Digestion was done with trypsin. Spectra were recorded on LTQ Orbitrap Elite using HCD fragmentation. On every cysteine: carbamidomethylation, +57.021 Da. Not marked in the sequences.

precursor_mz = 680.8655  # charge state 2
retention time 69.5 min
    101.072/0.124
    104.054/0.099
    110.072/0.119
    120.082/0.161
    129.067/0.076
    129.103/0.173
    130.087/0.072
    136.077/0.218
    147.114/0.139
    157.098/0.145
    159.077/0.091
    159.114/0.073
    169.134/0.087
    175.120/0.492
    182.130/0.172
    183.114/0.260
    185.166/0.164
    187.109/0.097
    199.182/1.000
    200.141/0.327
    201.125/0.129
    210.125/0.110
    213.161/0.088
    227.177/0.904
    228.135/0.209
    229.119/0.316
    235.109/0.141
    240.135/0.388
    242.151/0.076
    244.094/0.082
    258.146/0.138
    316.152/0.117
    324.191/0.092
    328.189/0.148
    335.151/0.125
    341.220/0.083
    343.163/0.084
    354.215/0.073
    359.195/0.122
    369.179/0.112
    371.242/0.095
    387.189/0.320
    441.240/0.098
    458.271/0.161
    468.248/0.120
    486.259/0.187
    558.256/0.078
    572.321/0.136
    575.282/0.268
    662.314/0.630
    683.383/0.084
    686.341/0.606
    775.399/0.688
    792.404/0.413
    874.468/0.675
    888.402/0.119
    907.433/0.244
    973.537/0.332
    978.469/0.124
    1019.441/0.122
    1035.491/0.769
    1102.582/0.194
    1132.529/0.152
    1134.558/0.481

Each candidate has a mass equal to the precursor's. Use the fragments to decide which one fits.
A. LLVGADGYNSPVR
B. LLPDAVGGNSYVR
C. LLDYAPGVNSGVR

Best fit: A
b and y ions with a match: 10 for A, 3 for B and 3 for C.

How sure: confident, 99%
Explained peaks:
136.077	imm(Y)
175.120	y1
199.182	a2
227.177	b2
228.135	internal VGA
244.094	internal GAD
341.220	internal LVGA
343.163	internal VGAD
354.215	y3-NH3
371.242	y3
458.271	y4
572.321	y5
792.404	y7
907.433	y8
978.469	y9
1035.491	y10
1134.558	y11
Likely interfering peptide: ASVEVVISPTSDR (2+), giving b2 159.077, b3 258.146, b4 387.189, b5 486.259, y5 575.282, y6 662.314, y7 775.399, y8 874.468, y9 973.537, y10 1102.582